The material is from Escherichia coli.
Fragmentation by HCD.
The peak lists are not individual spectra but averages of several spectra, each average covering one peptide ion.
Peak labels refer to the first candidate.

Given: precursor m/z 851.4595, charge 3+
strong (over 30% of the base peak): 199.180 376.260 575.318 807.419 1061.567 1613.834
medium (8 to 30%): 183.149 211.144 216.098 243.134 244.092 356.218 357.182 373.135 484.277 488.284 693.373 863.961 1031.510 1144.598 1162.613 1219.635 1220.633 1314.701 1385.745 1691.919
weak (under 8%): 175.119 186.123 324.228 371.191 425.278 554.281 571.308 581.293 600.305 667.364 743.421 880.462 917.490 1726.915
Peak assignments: y1 175.12; y4 488.28; b6-H2O 581.29; b12-H2O 1219.64; a2 199.18; b12-H2O M+1 1220.63
Suggested sequence: IIDGAELLIPMAGLINK[+58.0055]EDELAR (0.60)